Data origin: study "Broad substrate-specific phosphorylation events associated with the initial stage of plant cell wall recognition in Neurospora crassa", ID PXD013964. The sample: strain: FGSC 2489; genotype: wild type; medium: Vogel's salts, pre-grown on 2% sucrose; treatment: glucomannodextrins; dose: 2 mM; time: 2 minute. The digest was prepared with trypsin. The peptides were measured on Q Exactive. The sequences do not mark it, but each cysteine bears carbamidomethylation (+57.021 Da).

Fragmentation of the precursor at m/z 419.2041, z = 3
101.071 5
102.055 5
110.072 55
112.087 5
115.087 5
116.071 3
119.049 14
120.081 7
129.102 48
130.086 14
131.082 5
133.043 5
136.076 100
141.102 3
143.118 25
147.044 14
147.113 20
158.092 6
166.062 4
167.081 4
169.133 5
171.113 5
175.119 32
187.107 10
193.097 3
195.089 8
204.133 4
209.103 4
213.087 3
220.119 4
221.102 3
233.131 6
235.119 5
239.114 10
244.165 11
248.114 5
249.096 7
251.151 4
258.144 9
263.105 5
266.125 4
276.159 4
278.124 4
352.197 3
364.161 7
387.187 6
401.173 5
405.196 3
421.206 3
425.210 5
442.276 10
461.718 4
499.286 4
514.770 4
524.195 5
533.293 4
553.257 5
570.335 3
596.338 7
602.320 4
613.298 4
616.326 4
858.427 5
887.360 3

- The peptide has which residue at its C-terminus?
  Lysine [K].

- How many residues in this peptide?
  Its length is 10 residues.

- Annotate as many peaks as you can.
  136.076 -> imm(Y) | 129.102 -> y1-18 | 147.113 -> y1 | 130.086 -> y1-17 | 258.144 -> y2-18 | 387.187 -> y3-18 | 101.071 -> imm(Q) | 858.427 -> y7-64 | 102.055 -> imm(E) | 276.159 -> y2 | 616.326 -> y5-64 | 533.293 -> y4 | 461.718 -> y7^2+ | 405.196 -> y3 | 193.097 -> a2

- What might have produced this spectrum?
  YGLNQM[+15.9949]KEEK
Est. probability: 0.99

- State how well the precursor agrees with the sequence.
  The calculated m/z is 419.2044, so the error is -0.8 ppm.

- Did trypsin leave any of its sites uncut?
  The chain stayed uncut after K7, which makes 1.

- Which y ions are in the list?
  y1, y2, y3, y4 and y7.

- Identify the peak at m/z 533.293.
  Peak at m/z 533.293, assigned y4: the last 4 residues (KEEK), charge 1+.